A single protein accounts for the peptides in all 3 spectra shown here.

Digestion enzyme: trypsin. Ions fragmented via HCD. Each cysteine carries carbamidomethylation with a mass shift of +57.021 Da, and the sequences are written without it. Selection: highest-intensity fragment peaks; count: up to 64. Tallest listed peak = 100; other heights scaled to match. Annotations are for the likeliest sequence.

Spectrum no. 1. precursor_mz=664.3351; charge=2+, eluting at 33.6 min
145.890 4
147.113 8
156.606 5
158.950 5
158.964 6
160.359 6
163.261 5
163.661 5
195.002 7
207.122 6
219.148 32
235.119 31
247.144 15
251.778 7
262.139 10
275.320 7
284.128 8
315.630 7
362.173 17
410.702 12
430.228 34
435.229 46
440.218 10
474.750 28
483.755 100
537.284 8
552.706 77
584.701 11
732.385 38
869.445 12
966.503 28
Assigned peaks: 147.113 = y_1 +K | 262.139 = y_2 +D | 430.228 = y_4 +PA | 732.385 = y_7 +SSK | 869.445 = y_8 +H | 435.229 = y_8++ | 966.503 = y_9 +P | 483.755 = y_9++ | 247.144 = b_2 +FV | 362.173 = b_3 +D | 474.750 = y_9-H2O++ | 219.148 = a_2 | 235.119 = int PH
Best match: FVDPHSSKPADK (prob. 99%)

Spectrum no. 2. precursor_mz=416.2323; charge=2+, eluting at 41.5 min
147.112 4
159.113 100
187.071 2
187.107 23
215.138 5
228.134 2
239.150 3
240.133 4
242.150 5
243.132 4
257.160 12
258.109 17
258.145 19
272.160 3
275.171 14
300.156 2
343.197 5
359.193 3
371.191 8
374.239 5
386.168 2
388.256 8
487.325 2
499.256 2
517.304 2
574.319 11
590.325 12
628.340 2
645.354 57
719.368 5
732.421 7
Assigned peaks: 147.112 = y_1 +K | 275.171 = y_2 +Q | 388.256 = y_3 +I | 517.304 = y_4 +E | 574.319 = y_5 +G | 645.354 = y_6 +A | 187.107 = b_2 +SV | 258.145 = b_3 +A | 257.160 = y_2-H2O | 240.133 = b_3-H2O | 159.113 = a_2 | 187.071 = int GE | 215.138 = int EI-CO | 228.134 = int VAG | 242.150 = int IQ | 243.132 = int EI | 258.109 = int AGE | 300.156 = int GEI | 371.191 = int EIQ
Best match: SVAGEIQK (prob. 99%)

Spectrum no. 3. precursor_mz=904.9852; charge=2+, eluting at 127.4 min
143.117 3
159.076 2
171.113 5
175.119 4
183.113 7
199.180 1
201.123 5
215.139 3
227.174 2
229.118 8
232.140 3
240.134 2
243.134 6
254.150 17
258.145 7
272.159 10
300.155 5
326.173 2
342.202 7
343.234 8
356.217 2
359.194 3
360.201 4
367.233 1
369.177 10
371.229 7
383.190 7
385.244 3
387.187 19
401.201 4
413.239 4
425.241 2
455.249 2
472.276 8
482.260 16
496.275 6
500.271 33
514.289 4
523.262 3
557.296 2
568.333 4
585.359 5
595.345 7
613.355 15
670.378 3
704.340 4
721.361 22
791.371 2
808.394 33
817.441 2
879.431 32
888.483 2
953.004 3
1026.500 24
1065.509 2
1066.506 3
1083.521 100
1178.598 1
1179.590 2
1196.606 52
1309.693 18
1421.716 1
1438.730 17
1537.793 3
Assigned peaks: 175.119 = y_1 +R | 232.140 = y_2 +G | 360.201 = y_3 +Q | 523.262 = y_4 +Y | 721.361 = y_6 +PT | 808.394 = y_7 +S | 879.431 = y_8 +A | 1026.500 = y_9 +F | 1083.521 = y_10 +G | 1196.606 = y_11 +I | 1309.693 = y_12 +I | 1438.730 = y_13 +E | 1537.793 = y_14 +V | 201.123 = b_2 +IS | 272.159 = b_3 +A | 371.229 = b_4 +V | 500.271 = b_5 +E | 613.355 = b_6 +I | 704.340 = y_6-NH3 | 791.371 = y_7-NH3 | 1065.509 = y_10-H2O | 1178.598 = y_11-H2O | 1421.716 = y_13-NH3 | 183.113 = b_2-H2O | 254.150 = b_3-H2O | 482.260 = b_5-H2O | 595.345 = b_6-H2O | 343.234 = a_4 | 472.276 = a_5 | 585.359 = a_6 | 143.117 = int AV-CO | 159.076 = int SA | 171.113 = int AV | 199.180 = int II-CO | 215.139 = int EI-CO | 227.174 = int II | 229.118 = int VE | 240.134 = int SAV-H2O | 243.134 = int EI | 258.145 = int SAV | 300.155 = int AVE | 342.202 = int VEI | 356.217 = int EII | 387.187 = int SAVE | 413.239 = int AVEI
Best match: ISAVEIIGFASPTYQGR (prob. 99%)

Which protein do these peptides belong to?
Microtubule-binding protein (B9G79_12885, A0A1Z3NAC3, Bdellovibrio bacteriovorus).

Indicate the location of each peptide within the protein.
SVAGEIQK (350-357), ISAVEIIGFASPTYQGR (420-436), FVDPHSSKPADK (437-448).

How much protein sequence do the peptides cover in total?
37/533 residues (7%).